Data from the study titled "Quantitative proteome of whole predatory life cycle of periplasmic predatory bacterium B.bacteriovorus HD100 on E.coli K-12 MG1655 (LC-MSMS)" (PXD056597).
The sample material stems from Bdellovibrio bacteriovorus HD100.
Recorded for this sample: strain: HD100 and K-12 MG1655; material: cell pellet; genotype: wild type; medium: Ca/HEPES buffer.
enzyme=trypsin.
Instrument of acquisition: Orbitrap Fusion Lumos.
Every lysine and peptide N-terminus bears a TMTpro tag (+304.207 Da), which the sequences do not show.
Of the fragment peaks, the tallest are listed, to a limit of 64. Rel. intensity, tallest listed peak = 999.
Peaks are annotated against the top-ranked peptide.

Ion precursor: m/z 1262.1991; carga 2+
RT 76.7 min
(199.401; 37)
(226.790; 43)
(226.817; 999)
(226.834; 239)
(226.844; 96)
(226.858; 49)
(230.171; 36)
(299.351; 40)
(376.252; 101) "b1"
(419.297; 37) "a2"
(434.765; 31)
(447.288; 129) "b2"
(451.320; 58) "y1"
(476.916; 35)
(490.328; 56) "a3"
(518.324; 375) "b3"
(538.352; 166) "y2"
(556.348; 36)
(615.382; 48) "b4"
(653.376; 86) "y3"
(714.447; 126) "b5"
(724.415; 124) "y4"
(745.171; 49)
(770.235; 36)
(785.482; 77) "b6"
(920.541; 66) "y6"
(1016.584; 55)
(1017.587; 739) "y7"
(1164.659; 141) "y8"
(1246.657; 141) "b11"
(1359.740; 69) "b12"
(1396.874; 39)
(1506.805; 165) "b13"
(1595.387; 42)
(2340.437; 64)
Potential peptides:
1. AAAPVATASSDIFPPVADSK | 0.99
Elemental formula: C101[13C]14H185N23[15N]4O35; Explained intensity: 58%; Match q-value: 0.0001; Order not shown by the fragments: T7-D11, P15-V16